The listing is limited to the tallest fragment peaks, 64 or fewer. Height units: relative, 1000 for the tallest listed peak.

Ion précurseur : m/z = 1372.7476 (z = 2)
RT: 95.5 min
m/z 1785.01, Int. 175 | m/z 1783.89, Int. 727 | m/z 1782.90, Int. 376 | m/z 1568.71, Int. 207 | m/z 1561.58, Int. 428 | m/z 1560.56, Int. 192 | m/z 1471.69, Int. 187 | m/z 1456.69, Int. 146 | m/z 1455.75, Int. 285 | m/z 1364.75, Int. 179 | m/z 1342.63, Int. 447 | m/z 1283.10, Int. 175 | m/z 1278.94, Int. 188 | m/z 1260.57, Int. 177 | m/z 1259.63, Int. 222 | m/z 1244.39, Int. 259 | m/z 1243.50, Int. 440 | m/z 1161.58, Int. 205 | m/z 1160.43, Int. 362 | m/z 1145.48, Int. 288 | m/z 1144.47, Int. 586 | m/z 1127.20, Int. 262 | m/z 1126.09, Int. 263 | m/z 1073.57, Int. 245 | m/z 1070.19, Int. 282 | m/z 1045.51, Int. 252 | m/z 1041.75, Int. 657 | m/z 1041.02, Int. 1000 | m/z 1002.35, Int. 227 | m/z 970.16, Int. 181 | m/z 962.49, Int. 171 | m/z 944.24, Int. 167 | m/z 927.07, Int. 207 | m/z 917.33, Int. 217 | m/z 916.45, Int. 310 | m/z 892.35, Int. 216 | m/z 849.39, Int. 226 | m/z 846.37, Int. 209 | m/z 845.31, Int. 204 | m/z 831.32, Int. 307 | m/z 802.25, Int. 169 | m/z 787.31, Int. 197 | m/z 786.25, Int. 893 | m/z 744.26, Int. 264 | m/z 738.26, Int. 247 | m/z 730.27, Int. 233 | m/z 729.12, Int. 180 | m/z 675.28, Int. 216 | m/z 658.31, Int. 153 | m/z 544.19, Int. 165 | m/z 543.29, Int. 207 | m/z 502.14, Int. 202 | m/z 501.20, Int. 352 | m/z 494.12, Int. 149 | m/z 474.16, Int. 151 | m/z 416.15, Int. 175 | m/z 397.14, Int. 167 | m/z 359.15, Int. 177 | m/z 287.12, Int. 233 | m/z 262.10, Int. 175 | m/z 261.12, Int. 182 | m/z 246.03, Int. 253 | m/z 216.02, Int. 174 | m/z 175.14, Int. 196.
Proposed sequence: IFTEDGVSIPVTVIEVEAN[Deamidated]RVTQVK
Est. probability: 75%
Not ruled out: IFTEDGVSIPVTVIEVEANRVTQ[Deamidated]VK 15%
The fragments leave the site open.
Precursor neutral mass: 2743.481 Da
Interpreted peaks for the leading candidate: 1041.75 -> y(19)^2+, 1144.47 -> y(10), 1782.90 -> y(16), 916.45 -> y(8), 831.32 -> b(8)-H2O, 1145.48 -> y(10) 13C, 1070.19 -> y(20)^2+, 744.26 -> b(7)-H2O, 246.03 -> y(2), 1045.51 -> y(9), 730.27 -> y(6), 849.39 -> b(8), 1259.63 -> b(12), 917.33 -> y(8) 13C, 1568.71 -> y(14)-H2O, 845.31 -> y(7), 1471.69 -> b(14), 261.12 -> b(2), 1260.57 -> b(12) 13C, 962.49 -> b(9), 944.24 -> b(9)-H2O

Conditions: For digestion, trypsin was used. The fragmentation method was HCD, and the measurements were made on Orbitrap Fusion. Fragments were measured at unit resolution, so match them within 0.5 m/z.